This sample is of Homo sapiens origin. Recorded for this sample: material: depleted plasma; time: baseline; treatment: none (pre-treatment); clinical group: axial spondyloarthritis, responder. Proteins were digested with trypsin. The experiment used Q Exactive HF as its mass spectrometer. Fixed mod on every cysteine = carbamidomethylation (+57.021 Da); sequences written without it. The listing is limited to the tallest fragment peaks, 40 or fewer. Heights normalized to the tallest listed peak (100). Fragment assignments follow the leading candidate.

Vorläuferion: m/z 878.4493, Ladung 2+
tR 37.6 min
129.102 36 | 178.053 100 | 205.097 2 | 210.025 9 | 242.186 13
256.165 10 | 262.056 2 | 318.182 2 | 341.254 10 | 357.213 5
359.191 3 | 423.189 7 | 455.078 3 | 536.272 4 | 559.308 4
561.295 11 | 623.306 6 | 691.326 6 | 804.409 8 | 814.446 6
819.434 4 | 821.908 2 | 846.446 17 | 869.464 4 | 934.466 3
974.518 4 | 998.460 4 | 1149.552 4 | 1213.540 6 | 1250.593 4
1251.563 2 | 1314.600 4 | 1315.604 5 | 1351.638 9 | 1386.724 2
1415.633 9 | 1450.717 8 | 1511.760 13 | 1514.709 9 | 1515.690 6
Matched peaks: y1-H2O = 129.102, b2 = 242.186, b3 = 341.254, y3-CH4SO = 359.191, y3 = 423.189, y4 = 536.272, y5-CH4SO = 559.308, y5 = 623.306, y14(2+) = 821.908, prec-CH4SO(2+) = 846.446, y8 = 998.460, y10 = 1213.540, y11-CH4SO = 1250.593, y11 = 1314.600, y11 M+1 = 1315.604, y12-CH4SO = 1351.638, y12 = 1415.633, y13 = 1514.709
Putative IDs:
#1 IKVTTSQDM[Oxidation]LSIM[Oxidation]EK 0.99
Mods: oxidation on M9 and oxidation on M13
Elemental formula: C73H130N18O27S2
Calculated monoisotopic mass: 1754.8794 Da
Precursor error: +2.6 ppm
Share of listed intensity explained: 42%
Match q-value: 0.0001
From protein: Plasma protease C1 inhibitor (SERPING1, P05155)
Position in protein: 401-415
Taxon: Homo sapiens
Stretches of unproven order: S6-Q7, D8-L10, M13-K15